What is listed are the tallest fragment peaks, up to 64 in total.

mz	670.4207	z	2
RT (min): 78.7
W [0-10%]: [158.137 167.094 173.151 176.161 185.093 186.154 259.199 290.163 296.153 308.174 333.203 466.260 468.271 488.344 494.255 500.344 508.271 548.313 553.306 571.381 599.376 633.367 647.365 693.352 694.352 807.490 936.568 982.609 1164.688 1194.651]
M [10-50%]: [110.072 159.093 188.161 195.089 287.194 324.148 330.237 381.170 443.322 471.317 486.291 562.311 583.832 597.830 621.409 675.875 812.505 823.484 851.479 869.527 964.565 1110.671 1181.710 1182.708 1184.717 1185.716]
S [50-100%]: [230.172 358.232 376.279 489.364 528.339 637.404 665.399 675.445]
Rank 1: (+229.16)-GALGHWIK(+229.16)
How sure: tentative, 60%
Next best: (+229.16)-GALGHWLK(+229.16) (doubtful, 35%)
Mass alone cannot separate the I and L versions.
Assignments for the first candidate: Imm-H 110.072, Imm-W 159.093, internal-GH-CO 167.094, internal-GH 195.089, intact tag 230.172, a1 259.199, b1 287.194, internal-HW-CO 296.153, internal-LGH 308.174, internal-HW 324.148, a2 330.237, b5^2 333.203, b2 358.232, y1 376.279, internal-GHW 381.170, a3 443.322, b3 471.317, y2 489.364, internal-LGHW 494.255, a4 500.344, b4 528.339, a5 637.404, b5 665.399, y3 675.445, y4 812.505, a6 823.484, b6 851.479, y5 869.527, a7 936.568, b7 964.565, y6 982.609

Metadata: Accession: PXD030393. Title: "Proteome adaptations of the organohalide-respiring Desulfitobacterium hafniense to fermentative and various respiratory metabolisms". The specimen is from Desulfitobacterium hafniense DCB-2. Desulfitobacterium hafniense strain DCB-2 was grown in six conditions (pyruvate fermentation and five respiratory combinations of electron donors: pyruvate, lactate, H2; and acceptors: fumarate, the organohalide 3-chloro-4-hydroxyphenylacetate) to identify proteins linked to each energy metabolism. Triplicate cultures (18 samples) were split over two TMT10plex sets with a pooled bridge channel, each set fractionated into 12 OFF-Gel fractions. The sample: strain: DCB-2; material: cells; extract: OFF-Gel peptide fraction; fraction: 12. Digestion: trypsin. Instrument: Orbitrap Fusion Lumos, HCD.